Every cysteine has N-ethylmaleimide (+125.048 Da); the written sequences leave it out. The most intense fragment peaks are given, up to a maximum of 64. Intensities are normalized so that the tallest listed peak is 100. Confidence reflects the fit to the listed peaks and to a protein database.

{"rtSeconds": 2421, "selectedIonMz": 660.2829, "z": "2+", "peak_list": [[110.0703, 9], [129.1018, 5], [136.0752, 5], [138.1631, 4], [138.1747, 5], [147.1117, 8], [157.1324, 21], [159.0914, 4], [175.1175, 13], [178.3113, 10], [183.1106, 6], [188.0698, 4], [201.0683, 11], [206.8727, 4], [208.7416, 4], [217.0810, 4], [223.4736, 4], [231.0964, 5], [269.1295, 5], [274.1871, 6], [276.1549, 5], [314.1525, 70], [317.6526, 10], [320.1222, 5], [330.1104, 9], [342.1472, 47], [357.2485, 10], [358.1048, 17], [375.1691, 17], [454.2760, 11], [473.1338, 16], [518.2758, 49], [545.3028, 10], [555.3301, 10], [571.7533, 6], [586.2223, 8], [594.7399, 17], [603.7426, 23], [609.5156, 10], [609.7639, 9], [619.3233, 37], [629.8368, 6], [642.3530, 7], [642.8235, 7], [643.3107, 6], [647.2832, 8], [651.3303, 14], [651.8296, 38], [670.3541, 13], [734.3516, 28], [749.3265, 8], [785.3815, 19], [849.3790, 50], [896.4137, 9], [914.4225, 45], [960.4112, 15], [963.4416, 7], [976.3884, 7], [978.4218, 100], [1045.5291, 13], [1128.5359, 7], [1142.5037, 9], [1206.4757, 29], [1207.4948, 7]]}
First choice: LCEDDTPM[Oxidation]VR, very high
Chemical formula: C53H86N14O21S2; Theoretical neutral mass: 1318.5533 Da; Intensity explained: 63%; Bond coverage: 8 of 9; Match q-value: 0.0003; Neutral mass: 1318.551 Da; Stretches of unproven order: P7-M8
Ions assigned: y1 = 175.1175, internal DT = 217.0810, y2 = 274.1871, a2 = 314.1525, internal CE-CO = 330.1104, b2 = 342.1472, internal CE = 358.1048, y4-CH4SO = 454.2760, internal CED = 473.1338, y4 = 518.2758, b4 = 586.2223, y9-H2O 2+ = 594.7399, y9 2+ = 603.7426, y5 = 619.3233, y6-CH4SO = 670.3541, y6 = 734.3516, y7-CH4SO = 785.3815, y7 = 849.3790, y8-CH4SO = 914.4225, y8-H2O = 960.4112, y8 = 978.4218, y9 = 1206.4757

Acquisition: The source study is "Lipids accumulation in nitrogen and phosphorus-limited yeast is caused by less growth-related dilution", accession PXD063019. Species listed for the study: Yarrowia lipolytica and Rhodotorula toruloides. Experimental condition: strain: IFO0880; material: cells; method: label-free data-dependent acquisition, Orbitrap Fusion Lumos. enzyme=trypsin. These are HCD spectra.